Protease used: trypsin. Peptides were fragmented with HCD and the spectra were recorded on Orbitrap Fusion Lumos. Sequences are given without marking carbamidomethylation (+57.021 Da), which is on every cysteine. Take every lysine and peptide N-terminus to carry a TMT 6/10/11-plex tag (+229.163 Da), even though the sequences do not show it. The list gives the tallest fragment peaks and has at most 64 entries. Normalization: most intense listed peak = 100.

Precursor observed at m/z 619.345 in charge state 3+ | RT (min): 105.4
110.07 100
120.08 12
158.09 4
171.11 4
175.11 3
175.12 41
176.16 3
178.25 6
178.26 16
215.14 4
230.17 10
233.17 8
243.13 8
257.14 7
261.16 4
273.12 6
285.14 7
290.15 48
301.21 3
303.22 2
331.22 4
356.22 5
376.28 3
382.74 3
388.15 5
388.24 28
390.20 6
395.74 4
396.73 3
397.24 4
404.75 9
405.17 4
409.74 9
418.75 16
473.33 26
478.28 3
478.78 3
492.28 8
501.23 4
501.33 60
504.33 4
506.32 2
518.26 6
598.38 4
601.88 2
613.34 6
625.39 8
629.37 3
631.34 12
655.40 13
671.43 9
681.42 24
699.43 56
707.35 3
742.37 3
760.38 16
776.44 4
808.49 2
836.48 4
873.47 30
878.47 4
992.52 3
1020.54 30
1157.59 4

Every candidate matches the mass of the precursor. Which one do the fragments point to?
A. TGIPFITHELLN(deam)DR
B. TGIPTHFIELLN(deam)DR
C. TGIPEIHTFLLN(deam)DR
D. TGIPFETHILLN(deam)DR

The answer is B, TGIPTHFIELLN(deam)DR. The matched b and y ions number 11 for A, 18 for B, 10 for C and 10 for D.

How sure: 99%
Fragment matches:
immonium H: 110.07
b(3): 501.33
b(5): 699.43
y(2): 290.15
y(1): 175.12
y(8): 1020.54
y(7): 873.47
b(2): 388.24
a(3): 473.33
b(5)-H2O: 681.42
y(6): 760.38
b(6)(2+): 418.75
immonium F: 120.08
y(5): 631.34
intact tag: 230.17
b(6)-H2O(2+): 409.74
a(5): 671.43
int. IE: 243.13
b(7)(2+): 492.28
int. FI-CO: 233.17
int. HF-CO: 257.14
int. HF: 285.14
y(2)-NH3: 273.12
int. FIE: 390.20
y(4): 518.26
b(9)(2+): 613.34
int. IEL: 356.22
y(3)-NH3: 388.15
int. FI: 261.16
y(4)-NH3: 501.23
y(9): 1157.59
b(4): 598.38
int. IE-CO: 215.14
y(3): 405.17
y(1)-NH3: 158.09
b(1): 331.22
int. GI: 171.11
b(6): 836.48
y(6)-H2O: 742.37
a(1): 303.22
a(6): 808.49